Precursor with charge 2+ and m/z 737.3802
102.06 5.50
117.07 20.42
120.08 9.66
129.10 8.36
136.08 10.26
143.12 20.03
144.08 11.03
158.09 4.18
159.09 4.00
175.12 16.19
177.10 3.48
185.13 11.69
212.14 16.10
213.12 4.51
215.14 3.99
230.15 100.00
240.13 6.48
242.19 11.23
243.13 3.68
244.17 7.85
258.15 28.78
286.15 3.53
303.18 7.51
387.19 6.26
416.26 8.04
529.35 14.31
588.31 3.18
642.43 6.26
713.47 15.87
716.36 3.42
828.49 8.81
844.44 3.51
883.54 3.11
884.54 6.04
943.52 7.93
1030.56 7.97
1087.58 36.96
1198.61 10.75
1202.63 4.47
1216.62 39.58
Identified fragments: 230.15: a2 | 1216.62: y11 | 1087.58: y10 | 258.15: b2 | 117.07: a1 | 175.12: y1 | 713.47: y6 | 529.35: y4 | 185.13: internal AI | 1198.61: y11-H2O | 828.49: y7 | 416.26: y3 | 1030.56: y9 | 943.52: y8 | 303.18: y2 | 240.13: b2-H2O | 387.19: b3 | 642.43: y5 | 102.06: E immonium | 158.09: y1-NH3 | 215.14: internal LE-CO | 243.13: internal LE | 286.15: y2-NH3
Possible peptides:
- [Carbamidomethyl]-SLEGSDDAILLQR: 0.65
- none of these: 0.35
Precursor neutral mass: 1472.746 Da

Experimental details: The biological material was derived from Sus scrofa domesticus. Recorded for this sample: material: decellularized heart extracellular matrix hydrogel. Proteolysis was carried out with trypsin. Acquired on Q Exactive HF with HCD.